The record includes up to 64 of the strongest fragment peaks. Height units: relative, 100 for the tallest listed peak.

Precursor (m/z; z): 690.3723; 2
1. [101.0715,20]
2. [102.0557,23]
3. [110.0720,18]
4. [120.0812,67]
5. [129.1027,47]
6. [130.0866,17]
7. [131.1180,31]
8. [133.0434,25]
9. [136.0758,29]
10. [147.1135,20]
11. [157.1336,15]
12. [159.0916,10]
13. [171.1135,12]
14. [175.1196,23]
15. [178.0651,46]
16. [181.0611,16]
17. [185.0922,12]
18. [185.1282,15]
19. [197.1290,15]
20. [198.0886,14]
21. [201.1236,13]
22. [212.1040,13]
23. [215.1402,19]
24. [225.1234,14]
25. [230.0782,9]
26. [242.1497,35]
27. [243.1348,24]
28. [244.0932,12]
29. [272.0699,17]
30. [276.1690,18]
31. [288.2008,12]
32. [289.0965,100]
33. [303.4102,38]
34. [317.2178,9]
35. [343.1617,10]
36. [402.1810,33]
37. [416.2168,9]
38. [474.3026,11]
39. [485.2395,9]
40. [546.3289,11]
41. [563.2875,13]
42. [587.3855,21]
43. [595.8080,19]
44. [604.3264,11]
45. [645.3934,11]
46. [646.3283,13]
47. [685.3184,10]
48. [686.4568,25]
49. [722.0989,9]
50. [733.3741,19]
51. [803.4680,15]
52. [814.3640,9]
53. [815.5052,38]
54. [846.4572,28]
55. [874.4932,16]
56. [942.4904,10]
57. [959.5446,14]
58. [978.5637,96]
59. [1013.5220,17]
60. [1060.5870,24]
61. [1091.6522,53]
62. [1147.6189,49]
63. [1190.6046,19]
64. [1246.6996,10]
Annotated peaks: 175.12: y1 | 288.20: y2 | 474.30: y4 | 587.39: y5 | 686.46: y6 | 815.51: y7 | 978.56: y8 | 1091.65: y9 | 546.33: y9^2+ | 289.10: b2 | 402.18: b3 | 272.07: b2-NH3 | 133.04: a1 | 101.07: Q immonium | 102.06: E immonium | 136.08: Y immonium
Rank 1: C(cam)QIYEVLSVIR (confident, 99%)
Formula: C61H102N16O18S
Theoretical neutral mass: 1378.7279 Da
Bonds covered: 8 of 10
Source protein: Dihydropyrimidinase-related protein 2 (DPYSL2, Q16555)
Position in protein: 179-189
Measured neutral mass: 1378.730 Da
Peptide ends: one end was not made by the enzyme
Residues the ladder does not order: C1-Q2, S8-V9

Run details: Taxon: Homo sapiens. Sample conditions: material: brain tissue; clinical group: idiopathic Parkinson's disease. The protease used was trypsin. Which instrument and fragmentation? Q Exactive HF and HCD.